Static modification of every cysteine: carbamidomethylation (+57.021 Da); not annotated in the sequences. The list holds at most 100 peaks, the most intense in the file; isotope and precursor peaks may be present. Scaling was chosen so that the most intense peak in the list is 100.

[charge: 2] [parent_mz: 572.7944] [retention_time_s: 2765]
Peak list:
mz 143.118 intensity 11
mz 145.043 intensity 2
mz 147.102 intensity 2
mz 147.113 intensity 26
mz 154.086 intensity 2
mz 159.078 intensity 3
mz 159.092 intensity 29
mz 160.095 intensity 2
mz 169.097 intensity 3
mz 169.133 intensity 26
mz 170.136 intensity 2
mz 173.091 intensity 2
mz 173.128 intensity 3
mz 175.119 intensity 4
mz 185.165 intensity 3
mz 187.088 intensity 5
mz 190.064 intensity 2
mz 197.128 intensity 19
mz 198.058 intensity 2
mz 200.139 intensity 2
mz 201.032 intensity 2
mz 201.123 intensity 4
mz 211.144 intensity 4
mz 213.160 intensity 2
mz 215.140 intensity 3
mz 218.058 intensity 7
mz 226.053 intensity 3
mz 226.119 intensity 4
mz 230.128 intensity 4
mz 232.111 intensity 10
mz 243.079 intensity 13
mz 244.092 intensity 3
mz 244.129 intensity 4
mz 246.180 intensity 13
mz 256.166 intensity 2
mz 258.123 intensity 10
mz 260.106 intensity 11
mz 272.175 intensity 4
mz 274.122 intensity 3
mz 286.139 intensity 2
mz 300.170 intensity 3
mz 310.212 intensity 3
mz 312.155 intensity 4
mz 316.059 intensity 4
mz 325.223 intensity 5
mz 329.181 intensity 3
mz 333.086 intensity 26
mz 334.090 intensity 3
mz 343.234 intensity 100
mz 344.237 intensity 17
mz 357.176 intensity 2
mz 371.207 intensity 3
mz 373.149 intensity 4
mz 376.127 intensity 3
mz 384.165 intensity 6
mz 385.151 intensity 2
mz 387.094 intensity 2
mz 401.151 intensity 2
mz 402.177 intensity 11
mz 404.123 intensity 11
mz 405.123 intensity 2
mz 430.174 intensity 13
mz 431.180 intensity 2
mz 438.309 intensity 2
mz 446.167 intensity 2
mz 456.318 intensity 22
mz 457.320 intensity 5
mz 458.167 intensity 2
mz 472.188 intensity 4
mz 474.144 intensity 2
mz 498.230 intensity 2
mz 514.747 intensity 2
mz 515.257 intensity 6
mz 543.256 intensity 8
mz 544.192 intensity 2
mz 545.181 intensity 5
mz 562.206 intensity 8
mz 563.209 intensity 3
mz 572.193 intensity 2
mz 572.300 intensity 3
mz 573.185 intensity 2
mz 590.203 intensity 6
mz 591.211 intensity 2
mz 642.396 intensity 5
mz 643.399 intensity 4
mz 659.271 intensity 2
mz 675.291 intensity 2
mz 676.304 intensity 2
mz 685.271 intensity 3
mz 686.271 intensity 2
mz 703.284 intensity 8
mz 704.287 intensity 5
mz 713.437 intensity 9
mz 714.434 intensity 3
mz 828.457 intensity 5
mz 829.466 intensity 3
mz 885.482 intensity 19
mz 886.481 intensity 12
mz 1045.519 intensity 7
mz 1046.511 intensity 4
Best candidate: VCGDAWLPVK, probability 99%
Mods: only the fixed ones
Explained intensity: 69%
Bond coverage: 9 of 9
Protein match: Glycerol 2-dehydrogenase (NADP(+)) (MMYC01_204901, A0A175W6C4)
Species: Madurella mycetomatis
Stretches of unproven order: none
Marked peaks: 343.234 y3, 159.092 immonium W, 333.086 CGD internal, 169.133 PV-CO internal, 147.113 y1, 456.318 y4, 885.482 y8, 197.128 PV internal, 344.237 y3 iso1, 246.180 y2, 430.174 GDAW internal, 886.481 y8 iso1, 260.106 b2, 404.123 CGDA internal, 258.123 AW internal, 232.111 a2, 713.437 y6, 218.058 CG internal, 1045.519 y9, 457.320 y4 iso1, 828.457 y7, 642.396 y5, 325.223 y3-H2O, 373.149 DAW internal, 230.128 AW-CO internal, 211.144 LP internal, 272.175 WL-CO internal, 643.399 y5 iso1, 244.092 GDA internal, 334.090 CGD internal iso1, 371.207 AWL internal, 310.212 LPV internal, 714.434 y6 iso1, 300.170 WL internal, 829.466 y7 iso1, 170.136 PV-CO internal iso1, 190.064 CG-CO internal, 431.180 GDAW internal iso1, 514.747 y9-NH3 2+, 160.095 immonium W iso1, 438.309 y4-H2O, 405.123 CGDA internal iso1

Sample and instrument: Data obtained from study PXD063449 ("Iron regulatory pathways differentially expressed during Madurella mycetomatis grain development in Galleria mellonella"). The sample was taken from Madurella mycetomatis. Proteins were cut into peptides with trypsin. The measurements used Q Exactive as the mass spectrometer and HCD for fragmentation.